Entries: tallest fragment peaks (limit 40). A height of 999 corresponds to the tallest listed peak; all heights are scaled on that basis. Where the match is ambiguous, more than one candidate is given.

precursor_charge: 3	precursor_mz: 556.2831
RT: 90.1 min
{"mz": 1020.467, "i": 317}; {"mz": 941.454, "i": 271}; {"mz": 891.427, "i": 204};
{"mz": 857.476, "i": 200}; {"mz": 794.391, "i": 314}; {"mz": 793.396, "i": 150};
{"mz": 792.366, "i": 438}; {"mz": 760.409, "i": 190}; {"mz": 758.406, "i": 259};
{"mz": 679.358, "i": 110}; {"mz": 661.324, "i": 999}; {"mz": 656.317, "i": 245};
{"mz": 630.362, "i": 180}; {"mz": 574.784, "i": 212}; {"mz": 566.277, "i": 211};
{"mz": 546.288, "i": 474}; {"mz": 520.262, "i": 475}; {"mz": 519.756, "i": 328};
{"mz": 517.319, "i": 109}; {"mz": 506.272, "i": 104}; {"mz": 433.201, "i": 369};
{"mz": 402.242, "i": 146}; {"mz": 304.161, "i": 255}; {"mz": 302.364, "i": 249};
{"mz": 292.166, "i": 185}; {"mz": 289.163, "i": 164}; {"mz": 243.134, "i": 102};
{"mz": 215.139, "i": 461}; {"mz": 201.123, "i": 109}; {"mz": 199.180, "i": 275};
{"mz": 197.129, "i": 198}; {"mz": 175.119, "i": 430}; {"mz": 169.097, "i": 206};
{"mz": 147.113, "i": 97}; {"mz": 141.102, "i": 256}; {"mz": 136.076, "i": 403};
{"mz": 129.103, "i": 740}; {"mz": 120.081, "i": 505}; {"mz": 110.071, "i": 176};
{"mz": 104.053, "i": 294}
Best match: ELIYKEVMDLEER
Estimated probability: 0.99
Alternatives: none in contention
Modifications: none
Elemental formula: C73H119N17O25S
Theoretical neutral mass: 1665.8284 Da
Residues whose order the peaks leave open: E1-L2, V7-D9
What each peak is: 175.119 y1, 304.161 y2, 433.201 y3, 546.288 y4, 891.427 y7, 1020.467 y8, 574.784 y9++, 656.317 y10++, 243.134 b2, 566.277 y9-NH3++, 758.406 b6-H2O, 857.476 b7-H2O, 215.139 a2, 292.166 int. YK, 104.053 imm(M), 136.076 imm(Y)

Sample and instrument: Species sampled: Homo sapiens. Experimental condition: material: cultured breast cancer cells. Proteolysis was carried out with trypsin. The spectra were recorded with HCD fragmentation.